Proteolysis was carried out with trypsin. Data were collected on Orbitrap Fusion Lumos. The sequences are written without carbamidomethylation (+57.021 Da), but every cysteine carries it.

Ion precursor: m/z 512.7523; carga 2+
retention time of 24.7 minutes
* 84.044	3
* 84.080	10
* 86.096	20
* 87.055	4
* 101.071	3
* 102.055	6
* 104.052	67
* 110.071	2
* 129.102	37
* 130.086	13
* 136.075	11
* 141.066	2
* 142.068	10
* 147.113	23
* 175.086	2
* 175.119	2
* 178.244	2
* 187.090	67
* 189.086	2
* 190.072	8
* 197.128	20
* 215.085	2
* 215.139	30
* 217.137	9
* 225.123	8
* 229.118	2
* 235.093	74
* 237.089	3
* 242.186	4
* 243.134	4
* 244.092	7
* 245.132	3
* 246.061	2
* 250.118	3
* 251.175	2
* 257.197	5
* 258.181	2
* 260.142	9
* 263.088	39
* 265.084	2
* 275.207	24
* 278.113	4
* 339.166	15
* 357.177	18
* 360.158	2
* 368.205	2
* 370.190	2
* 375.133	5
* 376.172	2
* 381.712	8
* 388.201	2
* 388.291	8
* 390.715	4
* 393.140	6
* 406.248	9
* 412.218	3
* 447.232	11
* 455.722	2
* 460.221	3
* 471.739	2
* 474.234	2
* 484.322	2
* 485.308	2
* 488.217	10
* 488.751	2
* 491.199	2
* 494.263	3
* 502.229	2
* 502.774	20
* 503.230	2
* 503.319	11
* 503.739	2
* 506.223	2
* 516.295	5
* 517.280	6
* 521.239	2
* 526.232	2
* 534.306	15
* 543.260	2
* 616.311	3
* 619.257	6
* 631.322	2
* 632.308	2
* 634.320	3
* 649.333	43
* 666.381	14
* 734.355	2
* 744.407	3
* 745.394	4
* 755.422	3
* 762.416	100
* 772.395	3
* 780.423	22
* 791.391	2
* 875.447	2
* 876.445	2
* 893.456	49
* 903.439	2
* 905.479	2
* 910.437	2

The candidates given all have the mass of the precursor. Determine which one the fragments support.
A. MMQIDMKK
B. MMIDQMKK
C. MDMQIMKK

Candidate B. Matched b and y ions stand at 9 for A, 13 for B and 6 for C.

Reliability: 0.99
Identified fragments: immonium Q-NH3 = 84.044, immonium K-NH3 = 84.080, immonium L/I = 86.096, immonium Q = 101.071, immonium M = 104.052, y1-H2O = 129.102, y1-NH3 = 130.086, y1 = 147.113, internal MI-CO = 217.137, internal ID = 229.118, a2 = 235.093, internal DQ = 244.092, internal MI = 245.132, y2-H2O = 257.197, y2-NH3 = 258.181, internal MK = 260.142, b2 = 263.088, y2 = 275.207, internal IDQ = 357.177, internal MID = 360.158, internal DQM = 375.133, b3 = 376.172, y6 2+ = 381.712, internal QMK = 388.201, y3 = 406.248, y7 2+ = 447.232, internal MIDQ = 488.217, b4 = 491.199, internal DQMK = 503.230, y4-H2O = 516.295, y4-NH3 = 517.280, y4 = 534.306, b5 = 619.257, y5-H2O = 631.322, y5-NH3 = 632.308, y5 = 649.333, y6-H2O = 744.407, y6-NH3 = 745.394, y6 = 762.416, y7-H2O = 875.447, y7 = 893.456